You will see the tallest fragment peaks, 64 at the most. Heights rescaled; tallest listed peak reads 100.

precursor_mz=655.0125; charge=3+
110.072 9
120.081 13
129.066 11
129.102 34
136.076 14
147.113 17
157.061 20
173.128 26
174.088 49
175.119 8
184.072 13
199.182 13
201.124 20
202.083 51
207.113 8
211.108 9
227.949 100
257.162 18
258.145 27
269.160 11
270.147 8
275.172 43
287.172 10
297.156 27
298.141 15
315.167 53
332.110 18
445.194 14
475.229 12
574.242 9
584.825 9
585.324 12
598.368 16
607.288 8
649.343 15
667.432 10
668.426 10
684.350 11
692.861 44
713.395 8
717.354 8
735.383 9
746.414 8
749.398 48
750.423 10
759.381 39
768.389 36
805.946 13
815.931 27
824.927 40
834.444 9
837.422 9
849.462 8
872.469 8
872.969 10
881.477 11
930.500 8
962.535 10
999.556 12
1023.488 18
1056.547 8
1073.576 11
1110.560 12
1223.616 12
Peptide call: NSLLSEDLEKVKNW[+31.9898]QK
Probability: 90%
Modified residues: dioxidation on W14
Molecular formula: C85H139N23O30
Neutral mass: 1962.016 Da
Identified fragments:
y1-18	129.102
y1	147.113
int(SL-28)	173.128
a2	174.088
b2-18	184.072
int(SL)	201.124
b2	202.083
y2-18	257.162
y2-17	258.145
y2	275.172
a3	287.172
b3-18	297.156
b3-17	298.141
b3	315.167
int(SED)	332.110
int(LSED)	445.194
y3-18	475.229
y4	607.288
parent-17^3	649.343
y5	735.383
y12-18^2	759.381
y12^2	768.389
y13-18^2	815.931
y13^2	824.927
y6	834.444
y14-18^2	872.469
y14-17^2	872.969
y14^2	881.477
y7	962.535
y8-18	1073.576

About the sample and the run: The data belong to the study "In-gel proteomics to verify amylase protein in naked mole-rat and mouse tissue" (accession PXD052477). The study's record names Mus musculus and Heterocephalus glaber. Conditions of this sample: extract: in-gel tryptic digest. Protein digestion was performed with trypsin. How were the spectra acquired? On Orbitrap Exploris 480, using HCD.